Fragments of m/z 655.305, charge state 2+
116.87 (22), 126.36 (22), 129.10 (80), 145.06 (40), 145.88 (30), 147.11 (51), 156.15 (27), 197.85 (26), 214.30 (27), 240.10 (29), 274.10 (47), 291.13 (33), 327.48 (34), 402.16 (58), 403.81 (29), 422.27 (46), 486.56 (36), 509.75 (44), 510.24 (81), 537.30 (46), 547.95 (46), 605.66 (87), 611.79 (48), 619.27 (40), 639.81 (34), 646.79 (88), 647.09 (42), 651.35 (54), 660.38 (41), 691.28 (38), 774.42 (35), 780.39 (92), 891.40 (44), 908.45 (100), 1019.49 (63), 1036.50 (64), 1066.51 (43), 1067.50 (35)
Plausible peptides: {"SGEQQENDFKK": "high, 99%"}
PTMs: none; Theoretical neutral mass: 1308.5946 Da; Cleavages seen: 9 of 10; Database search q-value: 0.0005; Organism: Drosophila melanogaster; Order not fixed by the main ion series: F9-K10
What each peak is:
* 147.11 = y1+
* 422.27 = y3+
* 537.30 = y4+
* 651.35 = y5+
* 780.39 = y6+
* 908.45 = y7+
* 1036.50 = y8+
* 611.79 = y10++
* 145.06 = b2+
* 274.10 = b3+
* 402.16 = b4+
* 129.10 = y1-H2O+
* 1019.49 = y8-NH3+
* 509.75 = y8-H2O++
* 510.24 = y8-NH3++
* 646.79 = prec-NH3++

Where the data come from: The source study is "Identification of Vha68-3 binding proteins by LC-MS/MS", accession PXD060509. Biological source: Drosophila melanogaster. Sample details: strain: S2 cell line; material: cells; extract: anti-HA immunoprecipitate, in-gel digest. enzyme=trypsin. The mass spectrometer used for acquisition was Orbitrap Fusion Lumos. Multiply charged fragments may be listed at their singly charged m/z, since the data were charge-deconvoluted.